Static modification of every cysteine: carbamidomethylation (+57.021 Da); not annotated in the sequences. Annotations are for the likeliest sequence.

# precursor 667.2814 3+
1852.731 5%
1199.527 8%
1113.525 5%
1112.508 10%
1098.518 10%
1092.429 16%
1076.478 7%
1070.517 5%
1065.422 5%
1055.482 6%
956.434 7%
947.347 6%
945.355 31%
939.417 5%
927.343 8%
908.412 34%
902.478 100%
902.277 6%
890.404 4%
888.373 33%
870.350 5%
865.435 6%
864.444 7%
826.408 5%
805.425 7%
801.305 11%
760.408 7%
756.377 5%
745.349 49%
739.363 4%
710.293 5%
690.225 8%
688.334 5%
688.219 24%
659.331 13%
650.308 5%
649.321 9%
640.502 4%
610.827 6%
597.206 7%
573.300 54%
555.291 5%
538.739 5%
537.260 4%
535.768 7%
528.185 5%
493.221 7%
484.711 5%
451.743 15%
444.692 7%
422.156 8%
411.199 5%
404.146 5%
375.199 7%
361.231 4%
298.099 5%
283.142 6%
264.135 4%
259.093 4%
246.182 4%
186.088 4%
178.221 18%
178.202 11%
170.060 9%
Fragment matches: 375.199 is y4, 573.300 is y6 +PT, 688.334 is y7 +D, 745.349 is y8 +G, 908.412 is y9 +Y, 1055.482 is y10 +F, 1112.508 is y11 +G, 1199.527 is y12 +S, 298.099 is b2 +HC, 528.185 is b4 +ET, 688.219 is b5 +C, 801.305 is b6 +I, 945.355 is b8 +SG, 1092.429 is b9 +F, 870.350 is b15(2+), 555.291 is y6-18, 890.404 is y9-18, 927.343 is b8-18
Suggested sequence: HCETCISGFYGDPTNGGK
Conf.: confident, 99%
PTMs: only the fixed ones
Chemical formula: C83H122N24O30S2
Precursor error: +1.2 ppm
Explained intensity: 40%
Measured neutral mass: 1998.822 Da
Stretches of unproven order: H1-C2, E3-T4, P13-T14, G16-K18

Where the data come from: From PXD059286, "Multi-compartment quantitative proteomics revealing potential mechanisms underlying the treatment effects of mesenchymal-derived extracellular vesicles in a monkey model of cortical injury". Source organism: Macaca mulatta. Aged female rhesus monkeys received a cortical injury to the hand area of primary motor cortex and were given intravenous vehicle (PBS) or mesenchymal stromal cell-derived extracellular vesicles; brain tissue, CSF and plasma proteomes were profiled over time. These runs are depleted plasma collected 14 days after injury, before the second infusion, from six monkeys. Sample details: material: depleted plasma; health: cortical injury of primary motor cortex; time: 14 days after injury (before second infusion). Peptides were produced with trypsin as the protease. For these measurements the instrument was Orbitrap Fusion Lumos and fragmentation was done by HCD.